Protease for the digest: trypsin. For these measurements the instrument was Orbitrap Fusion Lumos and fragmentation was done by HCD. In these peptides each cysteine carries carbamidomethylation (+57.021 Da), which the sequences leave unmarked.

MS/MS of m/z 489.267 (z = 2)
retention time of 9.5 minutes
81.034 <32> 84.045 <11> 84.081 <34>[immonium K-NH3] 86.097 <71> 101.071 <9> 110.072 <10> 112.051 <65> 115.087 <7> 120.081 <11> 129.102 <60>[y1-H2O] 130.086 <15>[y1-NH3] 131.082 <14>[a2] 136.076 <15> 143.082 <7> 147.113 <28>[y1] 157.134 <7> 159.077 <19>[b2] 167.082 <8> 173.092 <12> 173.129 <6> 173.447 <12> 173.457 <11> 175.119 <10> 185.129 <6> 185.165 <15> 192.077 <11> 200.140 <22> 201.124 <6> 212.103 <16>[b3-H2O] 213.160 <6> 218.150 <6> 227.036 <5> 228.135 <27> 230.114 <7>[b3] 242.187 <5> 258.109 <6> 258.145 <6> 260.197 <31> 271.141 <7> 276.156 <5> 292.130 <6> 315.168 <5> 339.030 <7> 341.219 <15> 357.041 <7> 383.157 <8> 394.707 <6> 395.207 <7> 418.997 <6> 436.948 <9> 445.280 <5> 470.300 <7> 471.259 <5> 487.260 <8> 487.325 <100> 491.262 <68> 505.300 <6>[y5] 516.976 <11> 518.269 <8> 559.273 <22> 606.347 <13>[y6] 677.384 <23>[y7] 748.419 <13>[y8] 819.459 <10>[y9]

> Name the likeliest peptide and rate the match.
1) ASAAATATSVK (firm, 99%)

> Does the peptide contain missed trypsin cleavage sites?
No missed sites.

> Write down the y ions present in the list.
y1, y5, y6, y7, y8 and y9.

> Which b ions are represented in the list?
b2 and b3.